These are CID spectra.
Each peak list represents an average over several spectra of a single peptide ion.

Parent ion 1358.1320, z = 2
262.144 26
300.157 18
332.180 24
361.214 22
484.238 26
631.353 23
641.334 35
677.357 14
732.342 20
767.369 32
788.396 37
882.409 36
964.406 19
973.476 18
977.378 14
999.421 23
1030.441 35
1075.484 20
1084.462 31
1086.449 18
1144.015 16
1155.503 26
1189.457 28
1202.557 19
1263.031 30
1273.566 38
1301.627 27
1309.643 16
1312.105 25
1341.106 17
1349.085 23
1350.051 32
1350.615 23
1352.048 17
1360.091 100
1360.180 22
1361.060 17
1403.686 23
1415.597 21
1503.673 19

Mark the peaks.
y2: 262.144
y3: 361.214
y6: 767.369
y7: 882.409
y9: 1084.462
y10: 1155.503
y18^2: 964.406
y21^2: 1144.015
b3: 300.157
b6: 641.334
b7: 788.396
b9: 973.476
b11: 1202.557
b12: 1301.627
b14: 1503.673
precursor-H2O^2: 1349.085

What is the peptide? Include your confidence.
VAEEVIFGQDNVTTGASN(deam)DFMQVSR
Reliability: 98%

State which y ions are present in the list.
y2, y3, y6, y7, y9, y10, y18 and y21.

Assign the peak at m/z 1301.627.
The peak at m/z 1301.627 is assigned to b12, which represents the first 12 residues (VAEEVIFGQDNV), charge 1+.

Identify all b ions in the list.
b3, b6, b7, b9, b11, b12 and b14.